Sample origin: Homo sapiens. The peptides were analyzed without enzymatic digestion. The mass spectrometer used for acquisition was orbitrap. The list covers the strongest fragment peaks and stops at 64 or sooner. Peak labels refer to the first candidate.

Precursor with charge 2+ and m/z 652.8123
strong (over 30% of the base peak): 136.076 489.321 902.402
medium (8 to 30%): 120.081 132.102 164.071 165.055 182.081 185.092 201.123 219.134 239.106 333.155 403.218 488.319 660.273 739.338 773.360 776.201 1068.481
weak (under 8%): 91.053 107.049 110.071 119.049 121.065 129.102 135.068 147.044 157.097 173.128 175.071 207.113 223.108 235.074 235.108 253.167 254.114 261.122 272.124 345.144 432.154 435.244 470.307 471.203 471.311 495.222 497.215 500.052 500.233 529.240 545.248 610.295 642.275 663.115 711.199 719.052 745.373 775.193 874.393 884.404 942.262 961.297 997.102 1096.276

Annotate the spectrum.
{"y1": 132.102, "y2": 219.134, "y4": 403.218, "b2": 261.122, "b4": 545.248, "b5": 660.273, "b6": 773.360, "b7": 902.402, "b8(2+)": 500.233, "y2-H2O": 201.123, "b9-H2O": 1068.481, "internal PS-CO": 157.097, "internal SS": 175.071, "internal PS": 185.092, "internal PSS-H2O": 254.114, "internal PSS": 272.124, "internal HDIE": 495.222, "internal PFHD": 497.215, "internal PFHDI": 610.295, "internal PFHDIE": 739.338, "imm(H)": 110.071, "imm(F)": 120.081, "imm(Y)": 136.076}

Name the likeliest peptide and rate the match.
YPFHDIEPSSL 0.99

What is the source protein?
Tribbles homolog 2 (TRIB2, Q92519), residues 252 to 262.

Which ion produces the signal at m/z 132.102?
At m/z 132.102 the ion is y1, which denotes the last residue (L), charge 1+.

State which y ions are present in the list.
y1, y2 and y4.

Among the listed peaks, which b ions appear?
b2, b4, b5, b6, b7 and b8.